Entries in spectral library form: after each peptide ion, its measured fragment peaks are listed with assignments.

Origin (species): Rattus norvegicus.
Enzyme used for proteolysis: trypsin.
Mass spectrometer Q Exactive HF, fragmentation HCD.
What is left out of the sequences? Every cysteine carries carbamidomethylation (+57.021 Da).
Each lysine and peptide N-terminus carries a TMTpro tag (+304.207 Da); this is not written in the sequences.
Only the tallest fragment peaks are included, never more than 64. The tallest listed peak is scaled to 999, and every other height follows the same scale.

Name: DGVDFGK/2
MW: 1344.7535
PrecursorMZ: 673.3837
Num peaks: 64
120.081 94 Imm-F
136.076 89
158.092 52
169.134 68
173.150 77
174.153 99
175.119 361
176.160 64
186.113 93
197.128 45
204.134 62
230.170 903
232.177 47
233.180 155
272.124 50 internal-GVD
279.178 66
292.104 58
304.025 135
305.214 562 tag ion
322.241 47
326.171 97
329.193 66
348.256 73
376.251 109
388.287 216
418.298 57
420.241 756 b1
426.247 69 y5-H2O²⁺
434.257 52
447.289 189
451.320 424 y1
456.746 75
461.304 85
477.263 419 b2
498.284 48
508.341 492 y2
532.342 111
548.336 381 a3
560.373 149
576.331 300 b3
622.319 52
655.410 662 y3
663.382 56
691.358 999 b4
697.363 47
741.426 93
769.400 56
770.436 243 y4
777.425 90
810.432 90 a5
828.457 120
838.426 168 b5
895.448 102 b6
913.459 97
926.526 273 y6
1041.554 99
1116.598 93
1172.627 58
1184.623 57
1185.623 115
1187.634 57
1188.634 217
1189.638 270
1190.641 271
Estimated probability: 99%

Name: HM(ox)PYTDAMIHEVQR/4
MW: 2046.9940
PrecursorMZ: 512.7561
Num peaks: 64
120.081 92
136.076 317 Imm-Y
158.092 98 y1-NH3
167.081 74
175.119 519 y1
207.643 841
217.082 130 internal-TD
221.640 583 b1²⁺
230.170 163
233.128 434 internal-PY-CO
233.180 66
239.113 68 internal-HE-CO
251.150 60 internal-IH
261.123 138 internal-PY
263.159 72
267.108 157 internal-HE
286.151 114 y2-NH3
288.119 184 internal-TDA
295.158 211 b2²⁺
303.177 94 y2
304.026 72
305.214 464 tag ion
323.224 83
332.192 109
334.677 234 y5²⁺
348.166 76 internal-HEV-H2O
359.203 150
366.177 71 internal-HEV
379.208 156
380.192 62 internal-IHE
388.287 101
402.245 286 y3
404.282 102
411.218 102
414.278 373 a1
418.298 121
424.287 93
442.273 999 b1
451.319 473
452.282 362
469.309 94
477.196 92 internal-PYTD
494.235 64 internal-HEVQ
501.254 270
505.331 70
525.310 191 b2-CH4SO
531.288 439 y4
533.253 174 b6²⁺
536.772 111
562.352 83
580.340 183
580.362 102
589.308 190 b2
591.288 112 y10-H2O²⁺
651.321 66 y5-NH3
663.378 134
668.347 548 y5
681.388 83
709.405 79
781.431 207 y6
912.471 116 y7
983.508 122 y8
1098.535 78 y9
1199.583 92 y10
Estimated probability: 99%

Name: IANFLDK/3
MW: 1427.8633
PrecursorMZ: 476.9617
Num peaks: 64
120.081 999 Imm-F
120.085 16
136.076 31
164.137 15
175.119 20
181.097 13
182.488 15
183.113 16
195.655 21
198.087 15
199.072 18
226.082 14
228.167 14
230.170 69
233.165 14
241.193 15
249.124 16
275.164 17 y2-NH3²⁺
303.159 19
304.019 40
304.030 97
305.214 141 tag ion
321.169 27
322.187 14
344.372 14
376.251 17
387.839 15
388.288 29
390.303 88 a1
392.245 17
401.856 15
406.575 15
408.908 14
417.295 17
418.299 282 b1
420.241 22
451.320 174 y1
457.146 14
468.278 38
485.304 32
489.336 187 b2
496.113 13
508.343 14
558.356 26
565.343 22
566.347 298 y2
575.383 65 a3
595.333 18
596.337 63
602.375 45
603.379 546 b3
614.551 14
679.430 32 y3
690.321 14
695.404 22
703.971 14
722.452 68 a4
750.445 39 b4
760.995 13
813.373 16
881.238 15
1017.709 14
1032.838 14
1112.329 14
Estimated probability: 95%

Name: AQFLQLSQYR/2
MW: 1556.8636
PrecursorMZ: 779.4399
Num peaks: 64
120.081 796 Imm-F
136.076 764 Imm-Y
158.093 374 y1-NH3
159.092 261
175.119 753 y1
197.129 135
198.076 218
206.093 160
216.098 138
230.170 741
232.177 139
233.180 335
242.150 212
269.113 136
276.135 170
278.662 142
279.134 147
304.020 161
304.031 324
305.214 999 tag ion
311.172 123
321.156 320 y2-NH3
323.225 488
338.182 197 y2
348.257 393 a1
376.252 926 b1
382.736 142
388.288 255
389.219 309 internal-QFL
418.298 224
434.258 187
442.274 158
451.320 689
452.283 181
466.238 222 y3
477.300 118
504.311 671 b2
506.326 130
522.358 177
553.273 200 y4
595.373 247
623.384 214 a3
624.332 112
651.379 630 b3
666.357 184 y5
667.374 149
692.406 146
695.370 276
764.463 407 b4
794.416 168 y6
892.523 348 b5
907.501 255 y7
949.542 120
1054.570 194 y8
1182.626 227 y9
1328.708 156
1379.711 224
1384.724 181
1396.737 494
1397.736 924
1399.743 362
1400.745 735
1401.749 816
1402.751 975
Estimated probability: 99%

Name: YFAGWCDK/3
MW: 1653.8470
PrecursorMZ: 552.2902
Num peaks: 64
120.081 72 Imm-F
159.092 999 Imm-W
169.076 22
169.097 16
170.060 54
171.022 15
171.149 29
187.087 148
187.108 48
198.103 14
209.728 17
209.769 16
209.774 13
215.103 28
216.113 56 internal-GW-CO
230.060 27
230.170 131
233.180 36
244.108 42 internal-GW
258.160 14
276.065 18 internal-CD
305.214 157 tag ion
314.171 14
323.225 25
387.709 17
388.288 61
406.262 14
434.257 112
440.283 124 a1
450.317 25
451.320 542 y1
468.278 291 b1
477.299 21
505.294 145
524.810 14
550.389 135
562.316 56
566.347 207 y2
578.347 35
587.352 66 a2
588.332 168
605.338 18
606.342 378
614.342 14
615.347 225 b2
658.389 29 a3
663.364 39
665.416 115
675.363 24
686.384 153 b3
704.407 14
726.378 81 y3
730.421 17
734.438 14
743.405 216 b4
746.417 16
748.395 25
762.433 30
764.426 85
764.483 43
774.411 59
792.422 175
891.490 37
901.491 23
Estimated probability: 99%